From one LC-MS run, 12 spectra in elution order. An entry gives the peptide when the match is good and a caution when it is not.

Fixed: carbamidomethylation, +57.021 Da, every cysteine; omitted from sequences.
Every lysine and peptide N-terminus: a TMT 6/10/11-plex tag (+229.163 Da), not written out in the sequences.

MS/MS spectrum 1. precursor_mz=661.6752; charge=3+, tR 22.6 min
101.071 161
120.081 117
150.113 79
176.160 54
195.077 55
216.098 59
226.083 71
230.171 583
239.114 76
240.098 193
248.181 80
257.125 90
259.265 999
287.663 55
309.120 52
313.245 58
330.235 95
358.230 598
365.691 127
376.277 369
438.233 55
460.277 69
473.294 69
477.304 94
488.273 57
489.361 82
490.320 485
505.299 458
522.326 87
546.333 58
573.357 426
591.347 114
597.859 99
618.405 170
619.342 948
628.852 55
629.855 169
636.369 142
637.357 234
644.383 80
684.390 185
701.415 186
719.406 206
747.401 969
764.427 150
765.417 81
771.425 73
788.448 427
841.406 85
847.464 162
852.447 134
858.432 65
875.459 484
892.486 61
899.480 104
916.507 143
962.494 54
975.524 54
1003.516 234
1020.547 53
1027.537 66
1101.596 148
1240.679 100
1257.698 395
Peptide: QFNQQQQSQM(ox)NK
Posterior probability: 99%
Theoretical neutral mass: 1982.0046 Da | Species: Bacillus subtilis | Termini: one end was not made by the enzyme
Matched peaks: 376.277 y1; 490.320 y2; 637.357 y3; 765.417 y4; 852.447 y5; 358.230 b1; 505.299 b2; 619.342 b3; 747.401 b4; 875.459 b5; 1003.516 b6; 473.294 y2-NH3; 573.357 y3-CH4SO; 701.415 y4-CH4SO; 788.448 y5-CH4SO; 916.507 y6-CH4SO; 962.494 y6-H2O; 488.273 b2-NH3; 858.432 b5-NH3; 330.235 a1; 477.304 a2; 591.347 a3; 719.406 a4; 847.464 a5; 975.524 a6; 216.098 internal QS; 257.125 internal QQ; 101.071 imm Q; 120.081 imm F; 230.171 intact tag

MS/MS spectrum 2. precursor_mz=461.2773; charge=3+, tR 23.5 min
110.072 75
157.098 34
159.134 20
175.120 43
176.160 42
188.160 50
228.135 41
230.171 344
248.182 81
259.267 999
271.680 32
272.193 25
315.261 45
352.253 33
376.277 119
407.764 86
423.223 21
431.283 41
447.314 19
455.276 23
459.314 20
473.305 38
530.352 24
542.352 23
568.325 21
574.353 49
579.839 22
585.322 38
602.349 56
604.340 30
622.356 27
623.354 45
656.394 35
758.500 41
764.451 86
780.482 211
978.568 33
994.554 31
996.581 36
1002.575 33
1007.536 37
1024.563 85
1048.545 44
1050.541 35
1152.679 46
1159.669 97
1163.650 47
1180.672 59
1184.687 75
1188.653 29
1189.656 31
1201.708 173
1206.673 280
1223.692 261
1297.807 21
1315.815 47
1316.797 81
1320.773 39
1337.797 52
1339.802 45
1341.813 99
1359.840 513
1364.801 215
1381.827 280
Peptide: SREPITAK, carrying a sodium ion in place of a proton (+21.982 Da) at an undetermined site
Posterior probability: 40%
Matched peaks: 376.277 y1; 447.314 y2; 758.500 y5; 473.305 b2; 530.352 y3-H2O; 455.276 precursor-H2O^3+; 1381.827 precursor; 230.171 intact tag

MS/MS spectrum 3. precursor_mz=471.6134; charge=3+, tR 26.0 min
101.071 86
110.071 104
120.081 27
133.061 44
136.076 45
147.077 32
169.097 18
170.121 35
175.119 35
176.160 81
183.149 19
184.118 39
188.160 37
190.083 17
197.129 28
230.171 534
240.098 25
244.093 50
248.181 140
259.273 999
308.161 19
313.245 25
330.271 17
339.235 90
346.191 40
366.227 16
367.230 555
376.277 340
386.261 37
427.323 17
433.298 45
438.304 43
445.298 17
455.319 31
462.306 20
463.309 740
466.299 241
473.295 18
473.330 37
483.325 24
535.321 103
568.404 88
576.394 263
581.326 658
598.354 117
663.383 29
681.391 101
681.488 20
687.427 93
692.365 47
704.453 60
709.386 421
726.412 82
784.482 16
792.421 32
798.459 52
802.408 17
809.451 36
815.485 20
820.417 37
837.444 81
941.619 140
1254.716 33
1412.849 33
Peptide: HVN(deam)QQLSK
Posterior probability: 99%
Theoretical neutral mass: 1411.8189 Da | Species: Bacillus subtilis
Matched peaks: 376.277 y1; 463.309 y2; 576.394 y3; 704.453 y4; 367.230 b1; 184.118 b1^2+; 466.299 b2; 581.326 b3; 709.386 b4; 837.444 b5; 445.298 y2-H2O; 687.427 y4-NH3; 815.485 y5-NH3; 692.365 b4-NH3; 346.191 b4-H2O^2+; 820.417 b5-NH3; 339.235 a1; 438.304 a2; 681.391 a4; 809.451 a5; 244.093 internal N(deam)Q; 101.071 imm Q; 110.071 imm H; 230.171 intact tag

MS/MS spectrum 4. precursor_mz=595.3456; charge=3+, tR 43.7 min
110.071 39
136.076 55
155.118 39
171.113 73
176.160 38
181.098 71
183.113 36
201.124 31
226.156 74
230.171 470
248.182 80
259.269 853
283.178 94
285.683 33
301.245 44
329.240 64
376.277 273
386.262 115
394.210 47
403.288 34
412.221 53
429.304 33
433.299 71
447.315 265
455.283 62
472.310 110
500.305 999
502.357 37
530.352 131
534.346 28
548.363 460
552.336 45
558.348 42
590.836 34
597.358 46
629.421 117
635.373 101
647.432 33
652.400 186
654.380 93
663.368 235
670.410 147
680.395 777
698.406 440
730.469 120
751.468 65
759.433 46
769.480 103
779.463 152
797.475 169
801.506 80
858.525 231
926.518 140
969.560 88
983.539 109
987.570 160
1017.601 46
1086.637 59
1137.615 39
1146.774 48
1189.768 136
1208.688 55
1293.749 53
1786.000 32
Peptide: VGNPTVEGAT(-h2o)VTAK
Posterior probability: 85%
Theoretical neutral mass: 1783.0245 Da | Species: Bacillus subtilis
Matched peaks: 376.277 y1; 447.315 y2; 548.363 y3; 647.432 y4; 730.469 y5; 801.506 y6; 858.525 y7; 987.570 y8; 1086.637 y9; 329.240 b1; 386.262 b2; 500.305 b3; 597.358 b4; 698.406 b5; 797.475 b6; 926.518 b7; 983.539 b8; 1137.615 b10; 429.304 y2-H2O; 530.352 y3-H2O; 629.421 y4-H2O; 969.560 y8-H2O; 680.395 b5-H2O; 779.463 b6-H2O; 301.245 a1; 472.310 a3; 670.410 a5; 769.480 a6; 155.118 internal T(-h2o)V-CO; 183.113 internal T(-h2o)V; 201.124 internal TV; 412.221 internal NPTV; 230.171 intact tag

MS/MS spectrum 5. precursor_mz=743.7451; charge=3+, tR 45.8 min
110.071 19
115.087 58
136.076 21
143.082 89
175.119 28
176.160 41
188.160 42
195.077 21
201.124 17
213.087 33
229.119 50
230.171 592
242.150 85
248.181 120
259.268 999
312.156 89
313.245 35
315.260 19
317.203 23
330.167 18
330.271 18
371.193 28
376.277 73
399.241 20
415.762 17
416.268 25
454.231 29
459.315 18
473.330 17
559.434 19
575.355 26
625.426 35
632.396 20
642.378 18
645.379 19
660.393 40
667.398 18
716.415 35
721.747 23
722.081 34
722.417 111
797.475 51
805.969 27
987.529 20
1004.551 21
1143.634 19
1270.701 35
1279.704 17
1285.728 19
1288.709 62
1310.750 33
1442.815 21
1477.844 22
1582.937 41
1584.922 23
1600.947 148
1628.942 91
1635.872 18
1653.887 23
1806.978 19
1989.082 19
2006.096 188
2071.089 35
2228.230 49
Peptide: SVQTAVGDRYVVEAM(ox)K at M+2
Posterior probability: 80%
Matched peaks: 376.277 y1; 317.203 b1; 416.268 b2; 645.379 b4; 716.415 b5; 987.529 b8; 1143.634 b9; 459.315 y2-CH4SO; 797.475 b6-H2O; 721.747 precursor-CH4SO^3+; 136.076 imm Y; 230.171 intact tag; 722.081 precursor-CH4SO^3+ M+1; 722.417 precursor-CH4SO^3+ M+2

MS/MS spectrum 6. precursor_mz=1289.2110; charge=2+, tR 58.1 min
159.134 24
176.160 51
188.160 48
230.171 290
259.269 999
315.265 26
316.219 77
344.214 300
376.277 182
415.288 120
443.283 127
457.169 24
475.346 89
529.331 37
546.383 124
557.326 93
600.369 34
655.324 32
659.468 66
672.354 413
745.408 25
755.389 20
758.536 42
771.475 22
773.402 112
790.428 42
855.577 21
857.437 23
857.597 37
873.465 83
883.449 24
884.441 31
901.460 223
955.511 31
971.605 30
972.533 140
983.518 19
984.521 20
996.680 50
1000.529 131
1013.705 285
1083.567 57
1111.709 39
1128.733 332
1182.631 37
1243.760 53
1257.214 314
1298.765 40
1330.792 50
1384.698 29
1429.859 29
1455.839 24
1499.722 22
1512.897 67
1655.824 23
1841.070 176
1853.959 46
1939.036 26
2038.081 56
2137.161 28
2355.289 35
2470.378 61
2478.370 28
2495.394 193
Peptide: NVNDTQVM(ox)VSDDRVVIAVK at M+1
Posterior probability: 99%
Theoretical neutral mass: 2575.4045 Da | Species: Bacillus subtilis
Matched peaks: 376.277 y1; 475.346 y2; 546.383 y3; 659.468 y4; 758.536 y5; 857.597 y6; 1013.705 y7; 1128.733 y8; 1243.760 y9; 1330.792 y10; 1429.859 y11; 344.214 b1; 443.283 b2; 557.326 b3; 672.354 b4; 773.402 b5; 901.460 b6; 1000.529 b7; 996.680 y7-NH3; 1111.709 y8-NH3; 1512.897 y12-CH4SO; 1841.070 y15-CH4SO; 655.324 b4-NH3; 755.389 b5-H2O; 883.449 b6-H2O; 884.441 b6-NH3; 1083.567 b8-CH4SO; 1182.631 b9-CH4SO; 1384.698 b11-CH4SO; 1499.722 b12-CH4SO; 1655.824 b13-CH4SO; 1853.959 b15-CH4SO; 2038.081 b17-CH4SO; 2137.161 b18-CH4SO; 316.219 a1; 415.288 a2; 529.331 a3; 745.408 a5; 873.465 a6; 972.533 a7; 230.171 intact tag

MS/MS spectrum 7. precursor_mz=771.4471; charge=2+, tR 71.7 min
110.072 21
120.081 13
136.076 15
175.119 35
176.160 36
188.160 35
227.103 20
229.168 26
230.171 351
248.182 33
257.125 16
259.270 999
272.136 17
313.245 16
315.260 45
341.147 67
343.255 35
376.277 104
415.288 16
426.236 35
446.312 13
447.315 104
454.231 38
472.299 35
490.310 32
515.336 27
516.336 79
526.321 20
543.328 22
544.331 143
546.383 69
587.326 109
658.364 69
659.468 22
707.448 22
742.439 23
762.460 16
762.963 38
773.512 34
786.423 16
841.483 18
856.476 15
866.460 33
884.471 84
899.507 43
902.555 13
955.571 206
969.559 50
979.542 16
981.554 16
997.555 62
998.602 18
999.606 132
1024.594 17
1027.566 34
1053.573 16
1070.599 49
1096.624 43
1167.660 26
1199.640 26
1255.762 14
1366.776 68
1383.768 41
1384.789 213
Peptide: LEN(deam)AIQQLINR
Posterior probability: 98%
Theoretical neutral mass: 1540.8776 Da | Species: Bacillus subtilis
Matched peaks: 175.119 y1; 515.336 y4; 955.571 y8; 1070.599 y9; 1199.640 y10; 343.255 b1; 472.299 b2; 587.326 b3; 658.364 b4; 899.507 b6; 1027.566 b7; 272.136 y2-NH3; 1053.573 y9-NH3; 315.260 a1; 230.171 intact tag

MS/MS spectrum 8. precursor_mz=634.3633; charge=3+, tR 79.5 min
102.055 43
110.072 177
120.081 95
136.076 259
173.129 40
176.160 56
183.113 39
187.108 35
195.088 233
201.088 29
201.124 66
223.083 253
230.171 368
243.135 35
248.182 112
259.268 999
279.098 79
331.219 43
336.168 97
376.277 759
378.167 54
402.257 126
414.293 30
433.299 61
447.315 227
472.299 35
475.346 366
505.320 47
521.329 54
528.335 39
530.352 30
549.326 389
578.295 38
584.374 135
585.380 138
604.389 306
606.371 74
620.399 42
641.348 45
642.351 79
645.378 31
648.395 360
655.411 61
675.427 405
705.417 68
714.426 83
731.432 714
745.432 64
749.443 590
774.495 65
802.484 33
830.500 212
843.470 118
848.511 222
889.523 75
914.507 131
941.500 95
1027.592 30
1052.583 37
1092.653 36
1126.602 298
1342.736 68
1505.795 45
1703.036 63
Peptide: TAFVTVYDVAEVK at M+1
Posterior probability: 99%
Theoretical neutral mass: 1899.0759 Da | Species: Bacillus subtilis
Matched peaks: 376.277 y1; 475.346 y2; 604.389 y3; 675.427 y4; 774.495 y5; 889.523 y6; 1052.583 y7; 331.219 b1; 402.257 b2; 549.326 b3; 648.395 b4; 749.443 b5; 848.511 b6; 1126.602 b8; 731.432 b5-H2O; 830.500 b6-H2O; 521.329 a3; 620.399 a4; 173.129 internal VT-CO; 183.113 internal VT-H2O; 201.088 internal AE; 201.124 internal VT; 279.098 internal YD; 378.167 internal VYD; 102.055 imm E; 120.081 imm F; 136.076 imm Y; 230.171 intact tag

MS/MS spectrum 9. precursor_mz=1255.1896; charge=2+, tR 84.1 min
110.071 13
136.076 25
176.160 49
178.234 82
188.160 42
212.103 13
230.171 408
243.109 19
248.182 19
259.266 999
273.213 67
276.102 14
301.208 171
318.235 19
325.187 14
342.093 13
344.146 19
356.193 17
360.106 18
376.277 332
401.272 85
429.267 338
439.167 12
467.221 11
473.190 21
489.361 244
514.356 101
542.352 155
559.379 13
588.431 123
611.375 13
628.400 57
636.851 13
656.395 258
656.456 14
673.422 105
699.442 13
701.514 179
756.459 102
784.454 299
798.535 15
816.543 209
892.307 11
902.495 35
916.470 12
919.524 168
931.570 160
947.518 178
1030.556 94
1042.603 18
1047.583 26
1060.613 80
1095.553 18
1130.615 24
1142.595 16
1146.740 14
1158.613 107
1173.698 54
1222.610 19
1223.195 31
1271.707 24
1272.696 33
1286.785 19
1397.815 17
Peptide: AQLNQYM(ox)QLIEN(deam)DIVLK at M+1
Posterior probability: 90%
Theoretical neutral mass: 2507.3711 Da | Species: Bacillus subtilis
Matched peaks: 376.277 y1; 489.361 y2; 588.431 y3; 701.514 y4; 816.543 y5; 931.570 y6; 1060.613 y7; 1173.698 y8; 1286.785 y9; 301.208 b1; 429.267 b2; 542.352 b3; 656.395 b4; 784.454 b5; 947.518 b6; 1222.610 b8; 798.535 y5-H2O; 1042.603 y7-H2O; 1397.815 y10-NH3; 1030.556 b7-CH4SO; 1158.613 b8-CH4SO; 1271.707 b9-CH4SO; 273.213 a1; 401.272 a2; 514.356 a3; 628.400 a4; 756.459 a5; 919.524 a6; 243.109 internal NQ; 276.102 internal M(ox)Q; 342.093 internal EN(deam)D-H2O; 344.146 internal N(deam)DI; 356.193 internal QLN; 360.106 internal EN(deam)D; 439.167 internal QYM(ox); 473.190 internal IEN(deam)D; 136.076 imm Y; 230.171 intact tag

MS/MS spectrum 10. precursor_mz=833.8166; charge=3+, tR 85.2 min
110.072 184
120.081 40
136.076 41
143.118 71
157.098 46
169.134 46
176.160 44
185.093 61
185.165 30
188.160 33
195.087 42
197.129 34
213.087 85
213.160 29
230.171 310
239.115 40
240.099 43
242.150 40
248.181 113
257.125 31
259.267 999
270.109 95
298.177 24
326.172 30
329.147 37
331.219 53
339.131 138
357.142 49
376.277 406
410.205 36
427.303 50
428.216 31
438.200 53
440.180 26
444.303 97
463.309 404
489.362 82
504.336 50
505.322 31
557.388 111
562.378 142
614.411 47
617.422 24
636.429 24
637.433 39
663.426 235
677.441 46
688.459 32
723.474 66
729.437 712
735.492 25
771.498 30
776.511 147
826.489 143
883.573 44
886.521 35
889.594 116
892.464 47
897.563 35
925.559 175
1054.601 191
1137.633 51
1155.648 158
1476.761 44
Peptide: TIIGDPVETPDGSVILTVSK
Posterior probability: 99%
Theoretical neutral mass: 2498.4249 Da | Species: Bacillus subtilis | Termini: one end was not made by the enzyme
Matched peaks: 376.277 y1; 463.309 y2; 562.378 y3; 663.426 y4; 776.511 y5; 889.594 y6; 331.219 b1; 444.303 b2; 557.388 b3; 614.411 b4; 729.437 b5; 826.489 b6; 925.559 b7; 1054.601 b8; 1155.648 b9; 1137.633 b9-H2O; 897.563 a7; 169.134 internal PV-CO; 185.093 internal DP-CO; 185.165 internal VI-CO; 197.129 internal PV; 213.087 internal DP; 213.160 internal VI; 270.109 internal GDP; 326.172 internal PVE; 357.142 internal PDGS; 230.171 intact tag

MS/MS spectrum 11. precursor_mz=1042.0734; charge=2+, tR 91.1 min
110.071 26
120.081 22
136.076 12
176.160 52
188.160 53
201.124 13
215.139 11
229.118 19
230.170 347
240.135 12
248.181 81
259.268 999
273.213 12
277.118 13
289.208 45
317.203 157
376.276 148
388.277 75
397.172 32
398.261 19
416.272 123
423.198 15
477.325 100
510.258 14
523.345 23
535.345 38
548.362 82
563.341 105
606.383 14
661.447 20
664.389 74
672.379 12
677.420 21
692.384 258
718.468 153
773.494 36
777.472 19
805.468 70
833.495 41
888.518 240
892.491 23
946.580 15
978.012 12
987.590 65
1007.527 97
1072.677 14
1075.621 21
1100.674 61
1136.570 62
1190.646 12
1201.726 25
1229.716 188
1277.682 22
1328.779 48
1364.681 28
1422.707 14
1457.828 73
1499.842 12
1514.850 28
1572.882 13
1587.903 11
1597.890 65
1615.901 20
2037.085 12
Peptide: SVFEISDEIN(deam)GLATK at M+1
Posterior probability: 90%
Theoretical neutral mass: 2081.1298 Da | Species: Bacillus subtilis
Matched peaks: 376.276 y1; 477.325 y2; 548.362 y3; 661.447 y4; 718.468 y5; 833.495 y6; 946.580 y7; 1075.621 y8; 1190.646 y9; 1277.682 y10; 317.203 b1; 416.272 b2; 563.341 b3; 692.384 b4; 805.468 b5; 1007.527 b7; 1136.570 b8; 1364.681 b10; 398.261 b2-H2O; 289.208 a1; 388.277 a2; 535.345 a3; 664.389 a4; 777.472 a5; 120.081 imm F; 230.170 intact tag

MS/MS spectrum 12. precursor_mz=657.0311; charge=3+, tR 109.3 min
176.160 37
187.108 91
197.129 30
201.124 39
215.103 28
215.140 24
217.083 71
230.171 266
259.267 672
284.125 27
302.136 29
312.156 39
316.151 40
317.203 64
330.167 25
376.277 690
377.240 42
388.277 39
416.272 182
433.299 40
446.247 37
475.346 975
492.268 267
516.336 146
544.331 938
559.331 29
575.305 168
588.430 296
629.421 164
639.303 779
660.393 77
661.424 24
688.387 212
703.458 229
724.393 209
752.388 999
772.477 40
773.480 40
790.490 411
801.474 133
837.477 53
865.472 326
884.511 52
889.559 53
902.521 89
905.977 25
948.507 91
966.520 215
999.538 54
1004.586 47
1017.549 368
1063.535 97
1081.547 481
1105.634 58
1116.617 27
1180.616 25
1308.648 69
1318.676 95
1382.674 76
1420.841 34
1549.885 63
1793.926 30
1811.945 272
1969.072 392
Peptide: unidentified

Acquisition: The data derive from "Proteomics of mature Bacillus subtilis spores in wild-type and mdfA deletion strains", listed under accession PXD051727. The origin of the sample is Bacillus subtilis PY79. Conditions of this sample: strain: PY79; material: mature spores; extract: high pH reversed-phase peptide fraction; fraction: 4. The protease here was trypsin. The mass spectrometer used for acquisition was Orbitrap Fusion.